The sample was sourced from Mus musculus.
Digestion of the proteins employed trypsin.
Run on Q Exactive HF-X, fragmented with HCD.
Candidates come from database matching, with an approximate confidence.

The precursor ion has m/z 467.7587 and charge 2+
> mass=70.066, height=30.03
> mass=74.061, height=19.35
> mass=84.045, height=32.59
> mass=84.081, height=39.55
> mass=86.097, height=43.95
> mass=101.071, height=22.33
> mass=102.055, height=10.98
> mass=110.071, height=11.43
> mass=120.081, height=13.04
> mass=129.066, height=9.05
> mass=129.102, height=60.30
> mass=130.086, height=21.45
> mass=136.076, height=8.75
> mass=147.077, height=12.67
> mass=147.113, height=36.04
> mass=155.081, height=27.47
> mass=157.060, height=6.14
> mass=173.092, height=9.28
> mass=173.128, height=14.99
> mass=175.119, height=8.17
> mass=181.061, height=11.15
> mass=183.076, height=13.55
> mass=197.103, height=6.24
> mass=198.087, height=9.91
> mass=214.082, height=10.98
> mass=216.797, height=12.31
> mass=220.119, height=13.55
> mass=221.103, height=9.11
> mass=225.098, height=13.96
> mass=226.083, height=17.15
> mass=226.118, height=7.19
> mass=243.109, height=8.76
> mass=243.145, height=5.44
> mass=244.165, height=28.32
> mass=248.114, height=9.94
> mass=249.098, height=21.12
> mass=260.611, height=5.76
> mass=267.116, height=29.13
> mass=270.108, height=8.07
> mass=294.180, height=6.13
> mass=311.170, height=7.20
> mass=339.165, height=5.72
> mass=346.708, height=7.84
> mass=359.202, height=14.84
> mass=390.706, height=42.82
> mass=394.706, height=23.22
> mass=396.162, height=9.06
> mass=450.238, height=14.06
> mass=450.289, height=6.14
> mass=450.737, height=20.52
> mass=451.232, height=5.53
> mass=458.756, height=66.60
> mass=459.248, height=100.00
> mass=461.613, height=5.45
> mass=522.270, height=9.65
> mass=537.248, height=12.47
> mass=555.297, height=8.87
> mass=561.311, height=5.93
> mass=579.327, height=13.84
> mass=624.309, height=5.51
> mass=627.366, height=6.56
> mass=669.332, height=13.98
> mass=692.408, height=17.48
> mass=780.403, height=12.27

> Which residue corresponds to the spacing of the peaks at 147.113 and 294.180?
A residue mass of 147.068, that of phenylalanine (F), matches the observed gap of 147.067.

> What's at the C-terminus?
It is lysine (K).

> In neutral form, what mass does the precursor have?
Neutral mass: 933.503 Da; formula: (m/z − 1.00728) × 2.

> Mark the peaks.
y1 +K at 147.113, y2 +F at 294.180, y4 +ER at 579.327, y5 +L at 692.408, y5++ at 346.708, b2 +QN at 243.109, b6++ at 394.706, y1-H2O at 129.102, y1-NH3 at 130.086, y4-H2O at 561.311, b2-H2O at 225.098, b2-NH3 at 226.083, b3-NH3 at 339.165, b5-NH3 at 624.309, a1 at 101.071, p-H2O++ at 458.756, p-NH3++ at 459.248, Imm-E-H2O at 84.045, Imm-K-NH3 at 84.081, Imm-L/I at 86.097, Imm-E at 102.055, Imm-F at 120.081

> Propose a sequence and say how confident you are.
QNLERFK
Chance of being right: 99%

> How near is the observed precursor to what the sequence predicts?
Against the calculated m/z of 467.7589, the error is -0.4 ppm.

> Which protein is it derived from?
ATP-dependent RNA helicase DDX1 (Ddx1, Q91VR5), residues 556 to 562.